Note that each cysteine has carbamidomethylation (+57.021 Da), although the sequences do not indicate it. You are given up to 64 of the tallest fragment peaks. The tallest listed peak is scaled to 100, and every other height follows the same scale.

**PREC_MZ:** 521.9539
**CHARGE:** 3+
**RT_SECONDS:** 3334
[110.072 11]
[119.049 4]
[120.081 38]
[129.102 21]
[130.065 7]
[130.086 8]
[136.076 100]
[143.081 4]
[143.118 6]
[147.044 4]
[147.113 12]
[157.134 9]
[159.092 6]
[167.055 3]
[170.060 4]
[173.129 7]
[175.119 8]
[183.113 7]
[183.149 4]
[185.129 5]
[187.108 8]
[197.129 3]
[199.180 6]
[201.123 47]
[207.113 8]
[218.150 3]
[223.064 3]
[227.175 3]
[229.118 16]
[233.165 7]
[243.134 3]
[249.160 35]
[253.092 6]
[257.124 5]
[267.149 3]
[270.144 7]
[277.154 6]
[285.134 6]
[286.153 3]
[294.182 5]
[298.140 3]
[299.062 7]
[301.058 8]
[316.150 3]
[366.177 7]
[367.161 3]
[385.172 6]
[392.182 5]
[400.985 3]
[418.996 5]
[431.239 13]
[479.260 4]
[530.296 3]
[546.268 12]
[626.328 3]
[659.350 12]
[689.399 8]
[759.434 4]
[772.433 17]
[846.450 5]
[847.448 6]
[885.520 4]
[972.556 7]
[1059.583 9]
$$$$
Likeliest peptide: YLDISSILLDHFK [almost certain, 99%]
PTMs: none; Elemental formula: C74H114N16O21; Precursor mass error: +3.5 ppm; Intensity explained: 71%; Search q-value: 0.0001; Neutral mass: 1562.840 Da
Labelled peaks: 136.076 [immonium Y]; 201.123 [internal-IS]; 120.081 [immonium F]; 249.160 [a2]; 129.102 [y1-H2O]; 772.433 [y6]; 229.118 [internal-LD]; 431.239 [y3]; 546.268 [y4]; 147.113 [y1]; 659.350 [y5]; 110.072 [immonium H]; 1059.583 [y9]; 130.086 [y1-NH3]; 173.129 [internal-IS-CO]; 183.113 [internal-IS-H2O]; 366.177 [internal-LDH]; 972.556 [y8]; 199.180 [internal-IL-CO]; 277.154 [b2]; 285.134 [internal-HF]; 253.092 [internal-DH]; 392.182 [b3]; 294.182 [y2]; 479.260 [internal-LLDH]; 885.520 [y7]; 298.140 [internal-DIS-H2O]; 316.150 [internal-DIS]; 227.175 [internal-IL]; 530.296 [y9^2+]

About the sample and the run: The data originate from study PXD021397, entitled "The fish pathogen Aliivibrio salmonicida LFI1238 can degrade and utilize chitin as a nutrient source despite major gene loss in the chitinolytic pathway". The sample was prepared from Aliivibrio salmonicida LFI1238. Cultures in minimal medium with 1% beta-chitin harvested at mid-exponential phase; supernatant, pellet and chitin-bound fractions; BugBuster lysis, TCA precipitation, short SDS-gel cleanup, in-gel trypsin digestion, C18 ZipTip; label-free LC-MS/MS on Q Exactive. Experimental condition: strain: LFI1238; medium: minimal medium with 1% beta-chitin as sole carbon source; time: mid-exponential phase. The protease used was trypsin. The peptide ions were fragmented by HCD; the mass spectrometer was Q Exactive.